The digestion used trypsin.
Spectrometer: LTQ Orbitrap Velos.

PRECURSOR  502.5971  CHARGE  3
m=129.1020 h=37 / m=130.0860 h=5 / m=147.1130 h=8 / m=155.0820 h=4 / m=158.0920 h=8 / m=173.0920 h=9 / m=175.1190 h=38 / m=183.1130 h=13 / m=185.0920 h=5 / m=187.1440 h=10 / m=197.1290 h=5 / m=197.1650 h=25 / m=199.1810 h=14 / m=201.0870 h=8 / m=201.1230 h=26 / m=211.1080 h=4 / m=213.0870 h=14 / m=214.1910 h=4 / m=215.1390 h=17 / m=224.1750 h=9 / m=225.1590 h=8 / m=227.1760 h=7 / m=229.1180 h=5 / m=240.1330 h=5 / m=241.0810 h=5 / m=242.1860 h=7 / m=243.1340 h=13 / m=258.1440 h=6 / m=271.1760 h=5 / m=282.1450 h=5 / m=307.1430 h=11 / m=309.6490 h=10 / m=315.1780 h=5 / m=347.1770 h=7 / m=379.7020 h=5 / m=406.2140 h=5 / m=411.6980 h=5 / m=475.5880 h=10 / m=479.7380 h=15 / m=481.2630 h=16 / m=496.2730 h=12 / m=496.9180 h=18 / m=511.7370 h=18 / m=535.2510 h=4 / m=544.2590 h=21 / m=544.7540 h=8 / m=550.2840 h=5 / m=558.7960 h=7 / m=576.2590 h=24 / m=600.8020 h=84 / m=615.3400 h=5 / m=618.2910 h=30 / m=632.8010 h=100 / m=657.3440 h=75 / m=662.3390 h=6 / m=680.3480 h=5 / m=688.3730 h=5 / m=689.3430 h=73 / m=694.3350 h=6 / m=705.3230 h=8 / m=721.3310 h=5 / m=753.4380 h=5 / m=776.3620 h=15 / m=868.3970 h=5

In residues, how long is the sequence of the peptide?
12 amino acid residues.

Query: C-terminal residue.
Arginine (R)

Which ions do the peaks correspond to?
y10²⁺: 632.8010
y10-CH4SO²⁺: 600.8020
y11-CH4SO²⁺: 657.3440
y11²⁺: 689.3430
y1: 175.1190
y9²⁺: 576.2590
y9-CH4SO²⁺: 544.2590
precursor-NH3³⁺: 496.9180
y8²⁺: 511.7370
precursor-CH4SO³⁺: 481.2630
y8-CH4SO²⁺: 479.7380
b2-H2O: 224.1750
b2-NH3: 225.1590
y1-NH3: 158.0920
y5²⁺: 347.1770
b2: 242.1860
y6-CH4SO²⁺: 379.7020
y5-CH4SO²⁺: 315.1780
y6²⁺: 411.6980
a2: 214.1910

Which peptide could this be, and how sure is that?
KLLEAEETNM[+15.9949]RR, very strong, 99%

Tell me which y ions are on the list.
y1, y5, y6, y8, y9, y10 and y11.

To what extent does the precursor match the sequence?
The expected m/z is 502.5962, making the error +1.8 ppm.